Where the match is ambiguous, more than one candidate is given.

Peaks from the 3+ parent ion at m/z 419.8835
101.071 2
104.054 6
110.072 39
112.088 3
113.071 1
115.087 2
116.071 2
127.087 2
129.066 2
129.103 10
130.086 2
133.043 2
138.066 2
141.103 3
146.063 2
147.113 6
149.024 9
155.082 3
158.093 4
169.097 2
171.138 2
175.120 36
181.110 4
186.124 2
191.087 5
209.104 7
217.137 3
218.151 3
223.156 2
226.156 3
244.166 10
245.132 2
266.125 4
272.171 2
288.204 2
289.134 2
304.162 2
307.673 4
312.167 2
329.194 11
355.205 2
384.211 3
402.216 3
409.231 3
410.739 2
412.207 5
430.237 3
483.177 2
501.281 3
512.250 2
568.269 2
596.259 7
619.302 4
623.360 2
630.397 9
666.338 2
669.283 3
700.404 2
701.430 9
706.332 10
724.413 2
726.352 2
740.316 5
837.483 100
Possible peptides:
1) KPGSIGGC(+57.02)ATPGR (prob. 90%)
Elemental formula: C51H88N18O17S
Error: -0.7 ppm
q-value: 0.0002
From protein: Large ribosomal subunit protein uL3 (rplC, A0ABY3Z5R3)
Protein's organism: Streptomyces rimosus
Residues the ladder does not order: K1-P2, G3-C8, P11-G12
Marked peaks:
ion	m/z
y1+	175.120
y3+	329.194
y1-NH3+	158.093
immonium R-NH3	112.088
b2+	226.156
y5+	501.281
y4+	430.237
immonium C(cam)	133.043
y3-NH3+	312.167

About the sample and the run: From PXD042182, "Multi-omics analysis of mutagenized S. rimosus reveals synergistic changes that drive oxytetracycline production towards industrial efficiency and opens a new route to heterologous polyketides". Biological source: Streptomyces rimosus subsp. rimosus. Sample details: material: cells. Proteolysis was carried out with trypsin. Instrument | Q Exactive HF. The peak lists were processed by MaxQuant, which moves fragments of known charge to their 1+ m/z.